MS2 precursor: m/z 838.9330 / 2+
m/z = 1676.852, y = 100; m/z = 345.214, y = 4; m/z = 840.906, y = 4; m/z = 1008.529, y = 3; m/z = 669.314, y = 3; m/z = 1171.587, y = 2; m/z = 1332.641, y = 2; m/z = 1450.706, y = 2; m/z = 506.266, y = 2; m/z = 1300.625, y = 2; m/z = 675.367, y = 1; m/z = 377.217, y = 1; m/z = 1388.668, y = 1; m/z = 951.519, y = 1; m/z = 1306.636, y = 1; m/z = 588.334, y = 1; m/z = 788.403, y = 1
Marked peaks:
1676.852  parent+
345.214  y3+
1008.529  y10+
669.314  b5+
1171.587  y11+
1332.641  b12+
506.266  b4+
1300.625  y12+
675.367  y7+
377.217  b3+
951.519  y9+
588.334  y6+
788.403  y14++
Possible sequences: {"TKFEYGIYSSGVPTK": "99%"}
Chemical formula: C78H117N17O24
Calculated mass: 1675.8457 Da
Error: +3.4 ppm
Backbone bonds with an ion: 8 of 14
Taxon: Flavobacterium johnsoniae
Residues the ladder does not order: K2-F3, I7-Y8, S10-V12, P13-K15

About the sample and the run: Sample: Flavobacterium johnsoniae. Protease: trypsin. The mass spectrometer was timsTOF Pro.